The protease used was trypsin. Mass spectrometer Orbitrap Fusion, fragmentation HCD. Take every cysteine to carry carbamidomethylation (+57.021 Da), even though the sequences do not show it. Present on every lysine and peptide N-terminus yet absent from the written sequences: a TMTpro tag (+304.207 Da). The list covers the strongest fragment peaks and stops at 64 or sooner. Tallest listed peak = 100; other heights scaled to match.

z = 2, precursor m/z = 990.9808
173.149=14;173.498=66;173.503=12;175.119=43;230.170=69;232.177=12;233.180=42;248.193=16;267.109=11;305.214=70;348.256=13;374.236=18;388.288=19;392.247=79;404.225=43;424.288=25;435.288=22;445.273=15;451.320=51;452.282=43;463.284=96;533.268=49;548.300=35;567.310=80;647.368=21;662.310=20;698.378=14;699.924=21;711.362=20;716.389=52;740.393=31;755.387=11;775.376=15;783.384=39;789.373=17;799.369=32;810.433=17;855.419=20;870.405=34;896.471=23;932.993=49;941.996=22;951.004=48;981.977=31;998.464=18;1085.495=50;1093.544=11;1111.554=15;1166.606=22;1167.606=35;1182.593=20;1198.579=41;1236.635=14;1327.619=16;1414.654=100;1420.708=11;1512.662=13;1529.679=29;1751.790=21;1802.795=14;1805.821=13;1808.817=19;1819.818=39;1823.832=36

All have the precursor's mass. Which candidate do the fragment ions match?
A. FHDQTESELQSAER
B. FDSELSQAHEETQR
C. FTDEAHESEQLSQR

Answer: B

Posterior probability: 99%
Identified fragments: 175.119 is y1, 305.214 is whole tag, 404.225 is y3, 424.288 is a1, 452.282 is b1, 533.268 is y4, 567.310 is b2, 662.310 is y5, 755.387 is a4, 783.384 is b4, 789.373 is b11²⁺, 799.369 is y6, 870.405 is y7, 896.471 is b5, 981.977 is p-H2O²⁺, 998.464 is y8, 1085.495 is y9, 1093.544 is b7-H2O, 1111.554 is b7, 1182.593 is b8, 1198.579 is y10, 1327.619 is y11, 1414.654 is y12, 1512.662 is y13-NH3, 1529.679 is y13